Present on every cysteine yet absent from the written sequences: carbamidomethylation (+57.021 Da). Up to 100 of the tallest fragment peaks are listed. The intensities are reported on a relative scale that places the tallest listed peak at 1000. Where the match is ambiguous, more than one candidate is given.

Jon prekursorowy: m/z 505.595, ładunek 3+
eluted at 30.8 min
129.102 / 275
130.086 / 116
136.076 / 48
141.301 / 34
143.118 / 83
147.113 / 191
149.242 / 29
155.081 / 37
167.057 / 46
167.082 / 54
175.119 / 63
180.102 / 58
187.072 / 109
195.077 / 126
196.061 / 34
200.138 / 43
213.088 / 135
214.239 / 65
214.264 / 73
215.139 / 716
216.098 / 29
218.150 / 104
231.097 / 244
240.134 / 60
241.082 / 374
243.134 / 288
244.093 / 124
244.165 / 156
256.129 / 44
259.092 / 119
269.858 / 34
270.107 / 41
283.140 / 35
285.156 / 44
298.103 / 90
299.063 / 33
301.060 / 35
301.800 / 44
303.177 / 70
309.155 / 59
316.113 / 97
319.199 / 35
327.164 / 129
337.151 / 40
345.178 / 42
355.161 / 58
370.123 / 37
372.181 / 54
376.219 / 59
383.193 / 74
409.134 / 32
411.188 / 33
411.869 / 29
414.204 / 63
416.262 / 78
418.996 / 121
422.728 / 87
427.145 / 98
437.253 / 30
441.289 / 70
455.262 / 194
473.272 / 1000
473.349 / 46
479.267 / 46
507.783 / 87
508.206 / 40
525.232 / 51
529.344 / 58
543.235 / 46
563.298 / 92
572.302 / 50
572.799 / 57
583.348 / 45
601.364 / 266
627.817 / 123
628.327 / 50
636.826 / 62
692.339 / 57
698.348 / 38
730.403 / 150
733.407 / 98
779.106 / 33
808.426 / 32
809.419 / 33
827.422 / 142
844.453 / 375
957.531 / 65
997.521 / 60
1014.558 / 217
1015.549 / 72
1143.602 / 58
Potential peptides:
- IEEEGLNEKPGTAK, probability 99%
Monoisotopic mass: 1513.7624 Da
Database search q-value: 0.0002
Protein match: High mobility group nucleosome-binding domain-containing protein 5 (Hmgn5, Q9JL35)
Position in protein: 153-166
Protein's organism: Mus musculus
Precursor neutral mass: 1513.763 Da
Marked peaks: 129.102 y1-H2O, 130.086 y1-NH3, 147.113 y1, 155.081 internal PG, 180.102 y4-NH3++, 187.072 internal EG, 200.138 y2-H2O, 215.139 a2, 216.098 internal NE-CO, 218.150 y2, 231.097 internal EE-CO, 241.082 internal EE-H2O, 243.134 b2, 244.093 internal NE, 256.129 internal PGT, 259.092 internal EE, 285.156 internal GLN, 298.103 internal EEG-H2O, 316.113 internal EEG, 319.199 y3, 327.164 internal PGTA, 372.181 b3, 376.219 y4, 422.728 y8++, 455.262 y5-H2O, 473.272 y5, 479.267 y9++, 507.783 y10++, 563.298 y11-H2O++, 572.302 y11++, 572.799 y11++ isotope, 601.364 y6, 627.817 y12-H2O++, 636.826 y12++, 692.339 y13-H2O++, 730.403 y7, 827.422 y8-NH3, 844.453 y8, 957.531 y9, 997.521 y10-NH3, 1014.558 y10, 1143.602 y11

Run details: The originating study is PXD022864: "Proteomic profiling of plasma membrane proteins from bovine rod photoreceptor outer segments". Species in the dataset: Bos taurus and Mus musculus. The sample: material: retina serial section; section number: 5. Peptides were generated by digestion with trypsin. Precursors were fragmented using HCD; instrument: Q Exactive HF.